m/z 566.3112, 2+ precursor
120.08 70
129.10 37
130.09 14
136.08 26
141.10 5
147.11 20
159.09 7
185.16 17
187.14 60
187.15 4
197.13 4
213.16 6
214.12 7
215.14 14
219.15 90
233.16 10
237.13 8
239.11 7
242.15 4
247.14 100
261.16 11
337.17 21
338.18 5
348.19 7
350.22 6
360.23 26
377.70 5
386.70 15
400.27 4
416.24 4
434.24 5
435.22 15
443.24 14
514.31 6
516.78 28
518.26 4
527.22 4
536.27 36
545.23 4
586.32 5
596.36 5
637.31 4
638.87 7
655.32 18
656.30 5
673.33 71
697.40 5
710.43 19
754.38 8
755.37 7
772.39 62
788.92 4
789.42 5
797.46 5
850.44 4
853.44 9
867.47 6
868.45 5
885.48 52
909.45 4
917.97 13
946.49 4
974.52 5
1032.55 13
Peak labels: 147.11 = y1+, 261.16 = y2+, 348.19 = y3+, 435.22 = y4+, 536.27 = y5+, 673.33 = y6+, 337.17 = y6++, 772.39 = y7+, 386.70 = y7++, 885.48 = y8+, 443.24 = y8++, 1032.55 = y9+, 516.78 = y9++, 247.14 = b2+, 360.23 = b3+, 596.36 = b5+, 697.40 = b6+, 129.10 = y1-H2O+, 130.09 = y1-NH3+, 518.26 = y5-H2O+, 655.32 = y6-H2O+, 656.30 = y6-NH3+, 754.38 = y7-H2O+, 755.37 = y7-NH3+, 377.70 = y7-H2O++, 867.47 = y8-H2O+, 868.45 = y8-NH3+, 434.24 = y8-H2O++, 219.15 = a2+, 185.16 = int IV-CO, 213.16 = int IV, 237.13 = int VH, 239.11 = int HT, 338.18 = int VHT, 350.22 = int IVH, 120.08 = Imm-F
Rank 1: VFIVHTSSNK [very high]
Formula: C51H82N14O15; Calculated monoisotopic mass: 1130.6084 Da; Error: -0.5 ppm; Bond coverage: 9 of 9; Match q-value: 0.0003; From protein: 60S ribosomal protein L23a (LOC113507000, A0A7E5WZK0); Neutral mass: 1130.608 Da; Termini: one end was not made by the enzyme

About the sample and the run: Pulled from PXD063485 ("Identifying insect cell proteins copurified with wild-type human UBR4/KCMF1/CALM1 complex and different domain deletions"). This one is from Trichoplusia ni. The sample: strain: High Five cells; material: purified recombinant human UBR4/KCMF1/CALM1 complex with copurified insect proteins; extract: HisTrap affinity and size-exclusion purification. Digested with trypsin. Recorded with HCD fragmentation (instrument: Orbitrap Exploris 480).